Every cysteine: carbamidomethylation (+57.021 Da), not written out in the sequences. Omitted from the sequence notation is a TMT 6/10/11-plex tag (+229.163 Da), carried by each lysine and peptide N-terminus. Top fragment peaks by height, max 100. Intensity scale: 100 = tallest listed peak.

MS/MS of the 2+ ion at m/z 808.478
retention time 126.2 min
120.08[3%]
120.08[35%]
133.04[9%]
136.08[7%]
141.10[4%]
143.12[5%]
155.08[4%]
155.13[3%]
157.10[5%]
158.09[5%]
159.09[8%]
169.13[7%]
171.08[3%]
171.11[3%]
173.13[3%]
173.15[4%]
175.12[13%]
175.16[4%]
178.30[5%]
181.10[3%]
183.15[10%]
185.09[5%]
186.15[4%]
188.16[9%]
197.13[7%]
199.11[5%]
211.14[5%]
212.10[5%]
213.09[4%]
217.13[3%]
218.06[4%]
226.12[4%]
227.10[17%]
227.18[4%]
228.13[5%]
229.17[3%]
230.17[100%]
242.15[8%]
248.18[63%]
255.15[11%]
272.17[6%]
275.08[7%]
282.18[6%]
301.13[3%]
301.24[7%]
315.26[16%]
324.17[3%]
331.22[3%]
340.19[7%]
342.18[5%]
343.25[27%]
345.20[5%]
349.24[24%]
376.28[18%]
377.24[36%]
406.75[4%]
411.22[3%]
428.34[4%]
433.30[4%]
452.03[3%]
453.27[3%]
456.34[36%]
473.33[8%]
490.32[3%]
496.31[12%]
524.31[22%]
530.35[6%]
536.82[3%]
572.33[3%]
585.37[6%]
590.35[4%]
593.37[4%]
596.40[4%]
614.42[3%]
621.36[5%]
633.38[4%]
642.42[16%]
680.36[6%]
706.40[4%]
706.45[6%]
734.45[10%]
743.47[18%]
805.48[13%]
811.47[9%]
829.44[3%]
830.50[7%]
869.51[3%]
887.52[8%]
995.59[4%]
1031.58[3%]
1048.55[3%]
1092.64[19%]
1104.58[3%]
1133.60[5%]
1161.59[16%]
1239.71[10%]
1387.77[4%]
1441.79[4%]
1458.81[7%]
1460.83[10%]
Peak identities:
175.12 → y(1) +R
272.17 → y(2) +P
585.37 → y(5) +LLS
811.47 → y(7) +PE
995.59 → y(9) +LA
1092.64 → y(10) +P
1239.71 → y(11) +F
377.24 → b(1) +F
524.31 → b(2) +F
621.36 → b(3) +P
734.45 → b(4) +L
805.48 → b(5) +A
1031.58 → b(7) +PE
158.09 → y(1)-NH3
255.15 → y(2)-NH3
342.18 → y(3)-NH3
349.24 → a(1)
496.31 → a(2)
593.37 → a(3)
706.45 → a(4)
282.18 → int PLA
340.19 → int PEL
411.22 → int LAPE
453.27 → int PELL
120.08 → imm. F
230.17 → cleaved tag
Candidates, best first:
1) FFPLAPELLSPR (0.99)
PTMs: only the fixed ones | Theoretical neutral mass: 1614.9337 Da | Explained intensity: 41% | Cleavages seen: 8 of 11 | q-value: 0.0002 | Measured neutral mass: 1614.941 Da | Residues the ladder does not order: P6-E7, L8-S10

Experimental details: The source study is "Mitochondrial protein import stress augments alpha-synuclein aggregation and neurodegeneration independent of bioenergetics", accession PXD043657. The sample is from Mus musculus. Conditions of this sample: material: spinal cord, Triton X-100 insoluble fraction; extract: 0.5% Triton X-100 insoluble fraction. Proteins were cut into peptides with trypsin. MS/MS acquired on Orbitrap Fusion Lumos.